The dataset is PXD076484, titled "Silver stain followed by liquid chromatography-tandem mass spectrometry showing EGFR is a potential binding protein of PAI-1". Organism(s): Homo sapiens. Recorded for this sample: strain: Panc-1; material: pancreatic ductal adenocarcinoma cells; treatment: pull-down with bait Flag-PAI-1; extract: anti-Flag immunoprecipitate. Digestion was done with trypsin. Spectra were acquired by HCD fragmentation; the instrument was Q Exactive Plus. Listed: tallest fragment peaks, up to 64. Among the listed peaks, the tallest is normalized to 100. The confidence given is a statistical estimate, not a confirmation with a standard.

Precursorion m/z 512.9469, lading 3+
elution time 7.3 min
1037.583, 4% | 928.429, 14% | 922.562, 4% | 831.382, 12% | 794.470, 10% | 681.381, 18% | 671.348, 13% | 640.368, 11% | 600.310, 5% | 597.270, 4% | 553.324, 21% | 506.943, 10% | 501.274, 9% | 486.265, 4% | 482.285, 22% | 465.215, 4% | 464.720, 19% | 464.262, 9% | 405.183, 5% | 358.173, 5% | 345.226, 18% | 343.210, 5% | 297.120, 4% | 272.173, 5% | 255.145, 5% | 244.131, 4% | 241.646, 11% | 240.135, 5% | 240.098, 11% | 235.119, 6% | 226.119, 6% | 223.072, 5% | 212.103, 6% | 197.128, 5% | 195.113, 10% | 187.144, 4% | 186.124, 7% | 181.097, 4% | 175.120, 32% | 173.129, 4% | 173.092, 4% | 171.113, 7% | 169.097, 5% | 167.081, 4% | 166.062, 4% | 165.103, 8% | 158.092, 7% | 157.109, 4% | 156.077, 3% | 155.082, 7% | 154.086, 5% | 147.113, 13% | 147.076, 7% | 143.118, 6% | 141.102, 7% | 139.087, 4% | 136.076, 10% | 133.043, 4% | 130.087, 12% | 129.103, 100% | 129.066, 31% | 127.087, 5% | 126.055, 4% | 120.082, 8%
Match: EQGGKDKLQAHGIR
Estimated probability: 0.99
Not ruled out: none
Formula: C64H109N23O21 | Calculated mass: 1535.8168 Da | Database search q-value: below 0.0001 | From protein: Uridine 5'-monophosphate synthase (UMPS, P11172) | Taxon: Homo sapiens | Residues the ladder does not order: E1-Q2, G3-K5, G12-I13
Annotated peaks: [(157.109, "y1-H2O"), (158.092, "y1-NH3"), (175.120, "y1"), (240.098, "b2-H2O"), (241.646, "y4++"), (297.120, "b3-H2O"), (345.226, "y3"), (358.173, "internal GGKD"), (482.285, "y4"), (506.943, "parent-H2O+++"), (553.324, "y5"), (597.270, "b6-H2O"), (640.368, "y12++"), (681.381, "y6"), (794.470, "y7"), (922.562, "y8"), (1037.583, "y9")]